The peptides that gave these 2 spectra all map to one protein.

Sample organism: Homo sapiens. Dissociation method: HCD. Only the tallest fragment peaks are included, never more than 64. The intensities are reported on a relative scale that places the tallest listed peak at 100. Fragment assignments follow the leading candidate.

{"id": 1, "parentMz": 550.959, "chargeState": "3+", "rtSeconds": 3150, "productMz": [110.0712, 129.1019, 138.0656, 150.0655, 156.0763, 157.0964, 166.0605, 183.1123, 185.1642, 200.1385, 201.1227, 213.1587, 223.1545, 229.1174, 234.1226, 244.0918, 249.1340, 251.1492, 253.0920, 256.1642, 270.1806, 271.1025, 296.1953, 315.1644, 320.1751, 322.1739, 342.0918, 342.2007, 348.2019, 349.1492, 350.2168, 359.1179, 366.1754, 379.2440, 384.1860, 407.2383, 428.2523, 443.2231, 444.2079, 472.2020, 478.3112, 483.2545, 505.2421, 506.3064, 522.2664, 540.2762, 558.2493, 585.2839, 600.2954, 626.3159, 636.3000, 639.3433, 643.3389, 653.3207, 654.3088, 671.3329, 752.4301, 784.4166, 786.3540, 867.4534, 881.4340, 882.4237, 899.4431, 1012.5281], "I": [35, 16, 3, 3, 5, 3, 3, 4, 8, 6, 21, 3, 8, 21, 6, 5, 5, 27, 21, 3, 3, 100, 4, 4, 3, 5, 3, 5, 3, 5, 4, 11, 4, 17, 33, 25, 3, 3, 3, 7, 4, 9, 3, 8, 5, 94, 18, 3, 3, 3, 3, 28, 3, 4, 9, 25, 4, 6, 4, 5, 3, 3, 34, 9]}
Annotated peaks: 110.07 is H immonium, 129.10 is int. VG-CO, 157.10 is int. VG, 183.11 is b2-NH3, 185.16 is int. LV-CO, 200.14 is b2, 201.12 is int. DI-CO, 213.16 is int. LV, 223.15 is int. LH-CO, 229.12 is int. DI, 244.09 is int. DQ, 251.15 is int. LH, 253.09 is y2-H2O, 256.16 is int. VGV, 270.18 is int. LVG, 271.10 is y2, 315.16 is b3, 320.18 is y6++, 342.20 is int. DIL, 350.22 is int. VLH, 359.12 is int. DQD, 366.18 is y3-H2O, 384.19 is y3, 407.24 is int. GVLH, 443.22 is b4, 472.20 is int. DQDI, 483.25 is y4, 522.27 is y5-H2O, 540.28 is y5, 558.25 is b5, 639.34 is y6, 643.34 is a6, 653.32 is b6-H2O, 654.31 is b6-NH3, 671.33 is b6, 752.43 is y7, 784.42 is b7, 867.45 is y8, 881.43 is b8-H2O, 882.42 is b8-NH3, 899.44 is b8, 1012.53 is b9
Peptide call: AKDQDILDLVGVLHD, probability 99%

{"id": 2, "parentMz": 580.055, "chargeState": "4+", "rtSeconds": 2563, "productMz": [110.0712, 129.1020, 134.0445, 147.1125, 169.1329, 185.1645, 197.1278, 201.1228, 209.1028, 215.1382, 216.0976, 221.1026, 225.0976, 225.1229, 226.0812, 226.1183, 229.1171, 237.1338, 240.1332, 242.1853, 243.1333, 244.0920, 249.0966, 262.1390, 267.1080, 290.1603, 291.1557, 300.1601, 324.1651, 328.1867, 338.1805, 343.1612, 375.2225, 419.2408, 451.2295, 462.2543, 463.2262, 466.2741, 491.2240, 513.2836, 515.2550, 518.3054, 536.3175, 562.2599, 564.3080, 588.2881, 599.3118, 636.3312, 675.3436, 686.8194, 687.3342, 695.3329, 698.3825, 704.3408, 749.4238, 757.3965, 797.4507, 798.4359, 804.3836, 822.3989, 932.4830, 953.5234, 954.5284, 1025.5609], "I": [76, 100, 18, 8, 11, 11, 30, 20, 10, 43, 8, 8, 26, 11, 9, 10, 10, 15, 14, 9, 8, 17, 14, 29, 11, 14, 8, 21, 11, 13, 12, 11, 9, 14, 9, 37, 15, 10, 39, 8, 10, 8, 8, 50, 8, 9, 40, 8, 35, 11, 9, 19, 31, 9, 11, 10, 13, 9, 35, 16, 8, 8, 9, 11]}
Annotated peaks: 110.07 is H immonium, 134.04 is y1, 201.12 is int. SL, 209.10 is int. HA, 215.14 is a2, 216.10 is int. NE-CO, 225.10 is int. HS, 225.12 is b2-H2O, 226.08 is int. NE-H2O, 229.12 is int. EV, 237.13 is int. VH, 242.19 is int. LK, 243.13 is b2, 244.09 is int. NE, 249.10 is int. EH-H2O, 262.14 is y2, 267.11 is int. EH, 291.16 is y5-H2O++, 300.16 is y5++, 324.17 is int. VHS, 328.19 is int. VDL, 338.18 is int. HSL, 343.16 is int. NEV, 375.22 is y3, 451.23 is int. LEHA, 462.25 is y4, 466.27 is int. HSLK, 491.22 is b4-H2O, 513.28 is y9++, 562.26 is b5-H2O, 588.29 is b10-H2O++, 599.31 is y5, 675.34 is b6-H2O, 695.33 is b12-H2O++, 698.38 is y6, 704.34 is b12++, 797.45 is y7, 804.38 is b7-H2O, 822.40 is b7, 932.48 is b8-H2O, 1025.56 is y9
Peptide call: ELEHALEKNEVDLVVHSLKD, probability 99%

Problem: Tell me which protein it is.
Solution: Porphobilinogen deaminase (HMBS, P08397).

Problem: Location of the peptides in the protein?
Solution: ELEHALEKNEVDLVVHSLKD (80-99), AKDQDILDLVGVLHD (226-240).

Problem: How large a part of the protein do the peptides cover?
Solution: Of the 361 residues in the protein, the peptides cover 35, or 10%.